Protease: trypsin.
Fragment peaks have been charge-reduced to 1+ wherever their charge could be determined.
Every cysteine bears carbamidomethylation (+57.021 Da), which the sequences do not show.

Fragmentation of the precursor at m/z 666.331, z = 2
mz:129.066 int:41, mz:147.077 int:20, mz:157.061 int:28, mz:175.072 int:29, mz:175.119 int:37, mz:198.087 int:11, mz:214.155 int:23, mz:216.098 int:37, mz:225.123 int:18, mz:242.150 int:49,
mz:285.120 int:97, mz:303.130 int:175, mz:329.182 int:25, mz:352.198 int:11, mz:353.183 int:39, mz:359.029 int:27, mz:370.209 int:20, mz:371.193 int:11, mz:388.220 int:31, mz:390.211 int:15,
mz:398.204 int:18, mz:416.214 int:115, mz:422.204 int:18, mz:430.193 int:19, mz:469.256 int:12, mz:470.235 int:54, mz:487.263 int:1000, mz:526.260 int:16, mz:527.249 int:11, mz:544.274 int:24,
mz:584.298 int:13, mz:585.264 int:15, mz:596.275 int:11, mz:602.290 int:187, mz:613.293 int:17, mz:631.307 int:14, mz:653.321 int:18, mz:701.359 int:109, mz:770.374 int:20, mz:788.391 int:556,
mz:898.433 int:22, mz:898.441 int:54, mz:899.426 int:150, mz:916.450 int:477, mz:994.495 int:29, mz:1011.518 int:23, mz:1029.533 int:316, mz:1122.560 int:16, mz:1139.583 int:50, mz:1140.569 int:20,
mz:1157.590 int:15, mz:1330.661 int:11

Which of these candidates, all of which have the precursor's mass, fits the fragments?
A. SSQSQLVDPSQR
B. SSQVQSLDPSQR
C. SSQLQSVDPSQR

Best fit: C
Ion types: b and y; matched: 10 for A, 8 for B and 14 for C.

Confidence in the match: firm
Labelled peaks:
147.077 a(2)
157.061 b(2)-H2O
175.072 b(2)
175.119 y(1)
198.087 internal SQ-H2O
214.155 internal QL-CO
216.098 internal SQ
242.150 internal QL
285.120 b(3)-H2O
303.130 b(3)
329.182 internal SQL
370.209 internal QLQ
388.220 a(4)
390.211 y(3)
398.204 b(4)-H2O
416.214 b(4)
430.193 internal QSVD
469.256 y(4)-H2O
470.235 y(4)-NH3
487.263 y(4)
526.260 b(5)-H2O
527.249 b(5)-NH3
544.274 b(5)
585.264 y(5)-NH3
602.290 y(5)
613.293 b(6)-H2O
631.307 b(6)
701.359 y(6)
770.374 y(7)-H2O
788.391 y(7)
898.441 y(8)-H2O
899.426 y(8)-NH3
916.450 y(8)
1011.518 y(9)-H2O
1029.533 y(9)
1139.583 y(10)-H2O
1140.569 y(10)-NH3
1157.590 y(10)